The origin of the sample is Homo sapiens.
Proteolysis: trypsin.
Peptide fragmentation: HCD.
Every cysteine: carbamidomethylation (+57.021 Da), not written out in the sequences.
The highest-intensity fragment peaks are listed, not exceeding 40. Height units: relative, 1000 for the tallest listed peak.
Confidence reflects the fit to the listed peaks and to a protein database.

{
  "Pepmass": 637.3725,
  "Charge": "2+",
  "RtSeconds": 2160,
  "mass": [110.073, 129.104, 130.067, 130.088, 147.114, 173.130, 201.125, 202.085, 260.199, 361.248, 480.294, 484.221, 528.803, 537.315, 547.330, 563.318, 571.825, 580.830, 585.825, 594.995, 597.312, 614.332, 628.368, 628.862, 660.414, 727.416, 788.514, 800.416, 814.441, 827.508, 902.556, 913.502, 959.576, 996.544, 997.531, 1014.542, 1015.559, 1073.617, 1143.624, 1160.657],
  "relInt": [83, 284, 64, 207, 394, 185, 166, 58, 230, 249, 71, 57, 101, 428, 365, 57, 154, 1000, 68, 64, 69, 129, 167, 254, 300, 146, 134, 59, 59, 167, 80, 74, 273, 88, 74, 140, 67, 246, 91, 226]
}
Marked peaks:
580.830,y10 2+
537.315,y9 2+
147.114,y1
547.330,y4
660.414,y5
129.104,y1-H2O
959.576,y8
628.862,precursor-NH3 2+
361.248,y3
1073.617,y9
260.199,y2
1160.657,y10
130.088,y1-NH3
173.130,a2
628.368,precursor-H2O 2+
201.125,b2
571.825,y10-H2O 2+
727.416,b7
1014.542,b9
788.514,y6
614.332,b6
528.803,y9-NH3 2+
1143.624,y10-NH3
996.544,b9-H2O
902.556,y7
913.502,b8
480.294,y8 2+
202.085,SN internal
First choice: ISNGNKIWTLK
Reliability: 99%
Mods: none
Monoisotopic mass: 1272.7190 Da
Share of listed intensity explained: 88%
Bond coverage: 10 of 10
Protein: 1-acylglycerol-3-phosphate O-acyltransferase ABHD5 (ABHD5, Q8WTS1)
Neutral mass: 1272.730 Da